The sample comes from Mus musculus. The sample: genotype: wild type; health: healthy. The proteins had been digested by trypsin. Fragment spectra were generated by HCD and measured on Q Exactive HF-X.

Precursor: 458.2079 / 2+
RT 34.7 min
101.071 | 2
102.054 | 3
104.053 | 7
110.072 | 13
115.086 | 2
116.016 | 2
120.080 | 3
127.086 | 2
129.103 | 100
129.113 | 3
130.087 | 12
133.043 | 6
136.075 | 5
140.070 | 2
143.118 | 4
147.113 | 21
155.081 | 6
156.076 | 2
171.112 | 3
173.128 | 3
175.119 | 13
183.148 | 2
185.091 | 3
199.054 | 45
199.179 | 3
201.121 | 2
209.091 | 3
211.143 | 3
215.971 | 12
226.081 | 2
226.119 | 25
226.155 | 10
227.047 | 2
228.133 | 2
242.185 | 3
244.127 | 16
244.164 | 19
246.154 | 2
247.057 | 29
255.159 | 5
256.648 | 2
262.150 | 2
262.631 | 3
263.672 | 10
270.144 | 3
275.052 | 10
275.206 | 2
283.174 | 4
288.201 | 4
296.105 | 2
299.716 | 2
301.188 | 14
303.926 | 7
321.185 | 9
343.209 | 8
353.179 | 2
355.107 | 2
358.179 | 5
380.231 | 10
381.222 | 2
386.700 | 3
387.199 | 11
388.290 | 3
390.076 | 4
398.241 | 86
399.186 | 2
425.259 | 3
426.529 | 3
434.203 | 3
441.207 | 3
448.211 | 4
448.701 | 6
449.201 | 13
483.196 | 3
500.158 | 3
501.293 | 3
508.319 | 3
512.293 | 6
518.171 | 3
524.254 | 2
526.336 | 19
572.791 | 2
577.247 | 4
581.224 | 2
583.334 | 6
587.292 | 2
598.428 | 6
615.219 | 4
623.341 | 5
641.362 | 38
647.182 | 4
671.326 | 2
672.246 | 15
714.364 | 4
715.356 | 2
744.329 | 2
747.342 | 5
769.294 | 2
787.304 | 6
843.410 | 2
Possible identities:
1) C[Pyro-carbamidomethyl]MDKPGPK (probable)
Calculated monoisotopic mass: 914.3990 Da | Error: +2.4 ppm | Matched intensity: 60% | Neutral mass: 914.401 Da | Order taken from the database: none
Matched peaks:
- 147.113: y1
- 244.164: y2
- 301.188: y3
- 398.241: y4
- 526.336: y5
- 263.672: y5^2
- 641.362: y6
- 321.185: y6^2
- 386.700: y7^2
- 275.052: b2
- 390.076: b3
- 518.171: b4
- 615.219: b5
- 672.246: b6
- 769.294: b7
- 129.103: y1-H2O
- 130.087: y1-NH3
- 226.155: y2-H2O
- 283.174: y3-H2O
- 380.231: y4-H2O
- 255.159: y5-NH3^2
- 623.341: y6-H2O
- 500.158: b4-H2O
- 116.016: a1
- 247.057: a2
- 449.201: parent-H2O^2
- 127.086: internal-PG-CO
- 155.081: internal-PG
- 244.127: internal-DK
- 104.053: Imm-M